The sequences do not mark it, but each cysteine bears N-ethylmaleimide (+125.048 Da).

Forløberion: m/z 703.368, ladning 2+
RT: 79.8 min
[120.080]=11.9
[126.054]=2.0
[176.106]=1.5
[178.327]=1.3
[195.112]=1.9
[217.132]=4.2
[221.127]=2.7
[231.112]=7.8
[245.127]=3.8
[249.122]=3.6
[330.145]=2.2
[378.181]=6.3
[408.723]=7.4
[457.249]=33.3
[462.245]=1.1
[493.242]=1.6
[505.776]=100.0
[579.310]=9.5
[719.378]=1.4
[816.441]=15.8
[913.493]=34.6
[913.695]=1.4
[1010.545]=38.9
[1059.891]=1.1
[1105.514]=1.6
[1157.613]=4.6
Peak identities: 462.25 -> y4, 816.44 -> y8, 408.72 -> y8(2+), 913.49 -> y9, 457.25 -> y9(2+), 1010.55 -> y10, 505.78 -> y10(2+), 1157.61 -> y11, 579.31 -> y11(2+), 249.12 -> b2, 493.24 -> b4, 231.11 -> b2-H2O, 378.18 -> b3-H2O, 221.13 -> a2, 195.11 -> int PP, 217.13 -> int FP-CO, 245.13 -> int FP, 120.08 -> immonium F
Assignment: FTFPPPGSLMGVR (secure)
Calculated monoisotopic mass: 1404.7224 Da; Matched intensity: 96%; Cleavages seen: 5 of 12; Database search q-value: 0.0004; Measured neutral mass: 1404.721 Da; Stretches of unproven order: F1-T2, P6-L9, M10-R13

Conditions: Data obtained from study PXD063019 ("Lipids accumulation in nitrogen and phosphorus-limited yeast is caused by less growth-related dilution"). Species listed for the study: Yarrowia lipolytica and Rhodotorula toruloides. The sample: strain: IFO0880; material: cells; method: label-free data-dependent acquisition, Orbitrap Fusion Lumos. The proteins had been digested by trypsin. Fragmentation technique: HCD.